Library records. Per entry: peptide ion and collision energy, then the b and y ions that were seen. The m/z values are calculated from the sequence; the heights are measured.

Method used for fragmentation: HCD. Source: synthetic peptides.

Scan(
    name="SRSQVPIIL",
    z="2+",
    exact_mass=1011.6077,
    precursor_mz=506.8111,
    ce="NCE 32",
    data=[
    (768.436, 999, "b7"),
    (558.299, 410, "b5"),
    (328.180, 330, "b6++"),
    (245.186, 220, "y2"),
    (881.520, 150, "b8"),
    (132.102, 100, "y1"),
    (459.231, 70, "b4"),
    (279.653, 40, "b5++"),
    (384.722, 30, "b7++"),
    (455.323, 30, "y4"),
    (655.352, 30, "b6")
]
)

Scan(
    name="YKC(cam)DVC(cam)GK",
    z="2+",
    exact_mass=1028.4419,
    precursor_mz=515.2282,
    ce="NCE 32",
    data=[
    (738.291, 999, "y6"),
    (433.697, 380, "y7++"),
    (364.165, 230, "y3"),
    (463.233, 140, "y4"),
    (578.260, 140, "y5"),
    (292.166, 130, "b2"),
    (866.386, 110, "y7"),
    (204.134, 90, "y2"),
    (147.113, 60, "y1"),
    (452.196, 30, "b3"),
    (567.223, 30, "b4")
]
)

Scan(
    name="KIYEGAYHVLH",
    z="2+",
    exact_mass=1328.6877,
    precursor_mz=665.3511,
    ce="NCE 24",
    data=[
    (156.077, 999, "y1"),
    (1088.516, 629, "y9"),
    (1174.625, 579, "b10"),
    (269.161, 430, "y2"),
    (1061.542, 320, "b9"),
    (796.410, 280, "y7"),
    (531.274, 220, "b9++"),
    (544.762, 200, "y9++"),
    (242.186, 180, "b2"),
    (601.304, 180, "y10++"),
    (925.453, 180, "y8"),
    (587.816, 170, "b10++"),
    (481.740, 140, "b8++"),
    (1201.600, 140, "y10"),
    (668.352, 110, "y5"),
    (368.229, 100, "y3"),
    (534.292, 100, "b4"),
    (962.473, 100, "b8"),
    (505.288, 90, "y4"),
    (405.250, 80, "b3"),
    (825.414, 80, "b7"),
    (662.351, 70, "b6"),
    (739.389, 40, "y6"),
    (591.314, 20, "b5"),
    (463.230, 10, "y8++")
]
)

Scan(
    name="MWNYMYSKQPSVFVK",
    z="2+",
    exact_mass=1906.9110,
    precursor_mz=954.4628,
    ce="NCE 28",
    data=[
    (676.403, 999, "y6"),
    (1182.652, 729, "y10"),
    (432.170, 719, "b3"),
    (1019.588, 629, "y9"),
    (318.127, 589, "b2"),
    (393.250, 549, "y3"),
    (795.903, 440, "y13++"),
    (1313.692, 410, "y11"),
    (595.233, 400, "b4"),
    (246.181, 330, "y2"),
    (1232.523, 300, "b9"),
    (147.113, 270, "y1"),
    (738.881, 240, "y12++"),
    (932.556, 230, "y8"),
    (726.274, 220, "b5"),
    (1590.798, 200, "y13"),
    (804.461, 190, "y7"),
    (888.943, 180, "y14++"),
    (1515.676, 170, "b12"),
    (1476.755, 160, "y12"),
    (579.350, 100, "y5"),
    (1104.464, 100, "b8"),
    (492.318, 90, "y4"),
    (831.876, 80, "b13++"),
    (657.350, 70, "y11++")
]
)

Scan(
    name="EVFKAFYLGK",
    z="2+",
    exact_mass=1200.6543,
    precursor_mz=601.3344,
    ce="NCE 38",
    data=[
    (204.134, 999, "y2"),
    (698.387, 619, "y6"),
    (317.218, 490, "y3"),
    (147.113, 420, "y1"),
    (229.118, 320, "b2"),
    (480.282, 290, "y4"),
    (627.350, 280, "y5"),
    (826.482, 260, "y7"),
    (973.551, 250, "y8"),
    (575.319, 110, "b5"),
    (722.387, 80, "b6"),
    (487.279, 60, "y8++"),
    (413.745, 50, "y7++"),
    (376.187, 40, "b3"),
    (504.282, 30, "b4")
]
)